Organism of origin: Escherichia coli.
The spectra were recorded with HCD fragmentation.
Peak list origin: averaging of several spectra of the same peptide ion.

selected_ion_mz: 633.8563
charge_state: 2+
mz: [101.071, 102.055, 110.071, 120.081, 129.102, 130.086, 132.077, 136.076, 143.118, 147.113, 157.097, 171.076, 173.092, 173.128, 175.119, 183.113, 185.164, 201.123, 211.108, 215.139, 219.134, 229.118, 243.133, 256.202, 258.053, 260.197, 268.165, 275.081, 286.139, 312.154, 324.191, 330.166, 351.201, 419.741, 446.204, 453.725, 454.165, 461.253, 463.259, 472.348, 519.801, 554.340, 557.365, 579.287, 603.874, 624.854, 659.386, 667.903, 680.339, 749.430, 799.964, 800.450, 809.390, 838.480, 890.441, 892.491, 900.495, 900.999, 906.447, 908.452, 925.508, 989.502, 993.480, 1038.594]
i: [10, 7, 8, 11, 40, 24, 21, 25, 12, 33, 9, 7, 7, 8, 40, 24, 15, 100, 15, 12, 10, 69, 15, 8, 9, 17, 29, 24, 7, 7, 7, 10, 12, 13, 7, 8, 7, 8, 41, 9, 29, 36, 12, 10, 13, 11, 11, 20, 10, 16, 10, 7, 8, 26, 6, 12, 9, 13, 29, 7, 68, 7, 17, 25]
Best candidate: EVISGGHDLVLK
Conf.: firm, 99%
Next best: none
Molecular formula: C56H95N15O18
Theoretical neutral mass: 1265.6980 Da
Share of listed intensity explained: 49%
Bond coverage: 8 of 11
Protein match: Universal stress protein E (uspE, P0AAC0)
Location: 103-114
Protein's organism: Escherichia coli
Peak labels:
201.123,a2
229.118,b2
925.508,y9
463.259,y9++
129.102,y1-H2O
147.113,y1
519.801,y10++
838.480,y8
1038.594,y10
130.086,y1-NH3
260.197,y2
211.108,b2-H2O
419.741,y8++
624.854,precursor-H2O++
680.339,b7
472.348,y4
110.071,imm(H)
324.191,b3-H2O
989.502,b10-H2O
102.055,a1
908.452,b9
890.441,b9-H2O